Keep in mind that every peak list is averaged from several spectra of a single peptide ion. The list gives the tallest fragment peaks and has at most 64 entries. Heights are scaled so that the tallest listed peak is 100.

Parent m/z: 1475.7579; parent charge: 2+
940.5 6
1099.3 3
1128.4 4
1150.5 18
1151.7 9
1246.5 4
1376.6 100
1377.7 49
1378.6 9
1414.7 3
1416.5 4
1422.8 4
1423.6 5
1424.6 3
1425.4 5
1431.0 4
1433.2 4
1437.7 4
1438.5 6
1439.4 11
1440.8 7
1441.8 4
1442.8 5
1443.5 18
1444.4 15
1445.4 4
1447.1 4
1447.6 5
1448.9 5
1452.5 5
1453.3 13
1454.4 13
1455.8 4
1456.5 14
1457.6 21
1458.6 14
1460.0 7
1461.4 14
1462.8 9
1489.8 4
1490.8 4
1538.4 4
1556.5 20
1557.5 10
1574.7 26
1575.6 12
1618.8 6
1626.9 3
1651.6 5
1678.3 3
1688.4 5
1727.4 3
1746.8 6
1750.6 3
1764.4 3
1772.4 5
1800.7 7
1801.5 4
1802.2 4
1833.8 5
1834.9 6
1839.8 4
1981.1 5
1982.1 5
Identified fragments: y11 = 1376.6, y11 13C = 1377.7, b14 = 1574.7, b13-H2O = 1443.5, y9 = 1150.5, b13-H2O 13C = 1444.4, b14 13C = 1575.6, y9 13C = 1151.7, b16 = 1800.7, y13 = 1618.8, y15 13C = 1834.9, y14 = 1746.8, y7 = 940.5, y15 = 1833.8, y12 = 1489.8, y12 13C = 1490.8, b16 13C = 1801.5
Best candidate: ILSILDSIDFSQEIPEPLQLDFFDR
Chance of being right: 90%
Mods: none
Molecular formula: C136H208N30O43
Theoretical neutral mass: 2949.5012 Da
Explained intensity: 49%
Cleavages seen: 7 of 24
Residues the ladder does not order: I1-F10, P15-E16, P17-L18, Q19-R25

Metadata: The sample is from Rattus norvegicus. Method used for fragmentation: CID. Low-resolution MS/MS; allow 0.5 m/z on fragment masses.